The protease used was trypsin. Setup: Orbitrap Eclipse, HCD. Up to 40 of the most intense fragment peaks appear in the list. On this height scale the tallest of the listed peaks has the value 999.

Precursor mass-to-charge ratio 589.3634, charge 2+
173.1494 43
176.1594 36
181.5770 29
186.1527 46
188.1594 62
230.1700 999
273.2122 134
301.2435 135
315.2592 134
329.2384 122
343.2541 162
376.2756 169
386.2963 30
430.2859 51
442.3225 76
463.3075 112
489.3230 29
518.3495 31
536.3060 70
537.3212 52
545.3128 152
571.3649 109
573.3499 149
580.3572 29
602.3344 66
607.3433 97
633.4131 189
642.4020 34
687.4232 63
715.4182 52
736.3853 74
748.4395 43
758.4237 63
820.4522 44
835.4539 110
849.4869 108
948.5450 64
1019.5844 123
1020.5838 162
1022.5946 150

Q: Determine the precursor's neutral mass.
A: From (m/z − 1.00728) × 2 we get 1176.712 Da.

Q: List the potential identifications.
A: [TMT6plex]-VTDGISK[TMT6plex] 99%

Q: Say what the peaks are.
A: 230.1700 cleaved tag; 301.2435 a(1); 329.2384 b(1); 376.2756 y(1); 430.2859 b(2); 463.3075 y(2); 545.3128 b(3); 580.3572 parent-H2O++; 602.3344 b(4); 633.4131 y(4); 687.4232 a(5); 715.4182 b(5); 748.4395 y(5); 849.4869 y(6)